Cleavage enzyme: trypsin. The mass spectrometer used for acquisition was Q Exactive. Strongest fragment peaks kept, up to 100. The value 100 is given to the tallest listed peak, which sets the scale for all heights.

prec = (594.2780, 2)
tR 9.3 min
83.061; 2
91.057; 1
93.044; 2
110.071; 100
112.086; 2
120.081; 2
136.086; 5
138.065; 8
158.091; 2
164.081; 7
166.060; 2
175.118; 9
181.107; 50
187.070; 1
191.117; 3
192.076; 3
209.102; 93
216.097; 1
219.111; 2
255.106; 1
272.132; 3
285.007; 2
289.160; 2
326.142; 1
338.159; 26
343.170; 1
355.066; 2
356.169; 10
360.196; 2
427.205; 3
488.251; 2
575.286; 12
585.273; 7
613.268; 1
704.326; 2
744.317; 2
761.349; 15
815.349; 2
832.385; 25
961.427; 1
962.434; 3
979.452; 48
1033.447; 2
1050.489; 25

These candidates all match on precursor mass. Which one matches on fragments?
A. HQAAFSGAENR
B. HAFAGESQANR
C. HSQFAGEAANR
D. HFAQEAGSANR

(B)

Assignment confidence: 99%
Interpreted peaks: Imm-H (110.071), Imm-R-NH3 (112.086), Imm-F (120.081), y1-NH3 (158.091), y1 (175.118), a2 (181.107), GE internal (187.070), AF-CO internal (191.117), b2 (209.102), SQ internal (216.097), AF internal (219.111), y2-NH3 (272.132), y2 (289.160), b3-H2O (338.159), y3-NH3 (343.170), b3 (356.169), y3 (360.196), b4 (427.205), y4 (488.251), y5 (575.286), parent-H2O^2 (585.273), b6 (613.268), y6 (704.326), y7-NH3 (744.317), y7 (761.349), y8 (832.385), y9-NH3 (962.434), y9 (979.452), y10 (1050.489)